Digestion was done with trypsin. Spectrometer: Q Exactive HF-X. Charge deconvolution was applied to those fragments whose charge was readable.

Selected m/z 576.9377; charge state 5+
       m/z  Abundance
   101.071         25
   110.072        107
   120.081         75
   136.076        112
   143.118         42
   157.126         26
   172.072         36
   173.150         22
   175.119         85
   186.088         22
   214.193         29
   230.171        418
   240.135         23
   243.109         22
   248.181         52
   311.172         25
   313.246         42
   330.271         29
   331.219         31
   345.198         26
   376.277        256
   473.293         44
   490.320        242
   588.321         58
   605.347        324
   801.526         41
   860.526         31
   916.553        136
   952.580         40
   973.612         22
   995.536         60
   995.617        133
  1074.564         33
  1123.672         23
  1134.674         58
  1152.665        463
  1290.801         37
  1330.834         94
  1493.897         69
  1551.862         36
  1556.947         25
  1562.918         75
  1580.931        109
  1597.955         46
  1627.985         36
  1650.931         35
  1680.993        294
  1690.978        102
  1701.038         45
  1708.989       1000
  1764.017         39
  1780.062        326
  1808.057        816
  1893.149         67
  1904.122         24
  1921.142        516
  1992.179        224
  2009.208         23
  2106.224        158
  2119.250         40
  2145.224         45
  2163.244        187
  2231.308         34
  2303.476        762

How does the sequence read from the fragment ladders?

In neutral form, the 5+ precursor at m/z 576.9377 has a mass of 2879.652 Da.

y series, read from the C-terminus, starting from water plus a proton (19.018):
y1 376.277: +357.259 = K(+229.16)
y2 490.320: +114.043 = N
y3 605.347: +115.027 = D
Step from the final y ion to the whole peptide (MH+): 2275.31 = residues left unassigned

b ladder from the N-terminus, baseline proton = 1.007:
b1 345.198: +344.191 = D with the terminal +229.16
b3 801.526: +456.328 = perhaps K(+229.16) + V (order unknown)
b4 916.553: +115.027 = D
b6 1330.834: +414.281 = perhaps G + K(+229.16) (order unknown)
b7 1493.897: +163.063 = Y
b8 1580.931: +87.034 = S
b9 1708.989: +128.058 = Q
b10 1808.057: +99.068 = V
b11 1921.142: +113.085 = L/I
b12 1992.179: +71.037 = A
b13 2106.224: +114.045 = N
b14 2163.244: +57.020 = G

Given the precursor mass, the b ion at 2163.244 and the y ion at 605.347 break bonds that are 113.08 apart: L/I

Sequence with mass gaps: [TMT6plex]-D[456.328]D[414.281]YSQVLANGLDNK[TMT6plex]. Any L could be I.

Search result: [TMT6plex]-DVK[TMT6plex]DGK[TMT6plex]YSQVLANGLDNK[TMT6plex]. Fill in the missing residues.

VK[TMT6plex] weighs 456.326, for the gap of 456.328.
GK[TMT6plex] weighs 414.279, for the gap of 414.281.
Whole peptide: calculated 2879.653 Da, measured 2879.652.

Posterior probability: 0.99
Labelled peaks:
101.071	immonium Q
136.076	immonium Y
172.072	int(NG)
186.088	int(AN)
230.171	whole tag
243.109	int(ANG)
345.198	b1
376.277	y1
473.293	y2-NH3
490.320	y2
588.321	y3-NH3
605.347	y3
801.526	b3
916.553	b4
1330.834	b6
1493.897	b7
1562.918	b8-H2O
1580.931	b8
1680.993	a9
1690.978	b9-H2O
1708.989	b9
1780.062	a10
1808.057	b10
1893.149	a11
1904.122	b11-NH3
1921.142	b11
1992.179	b12
2106.224	b13
2145.224	b14-H2O
2163.244	b14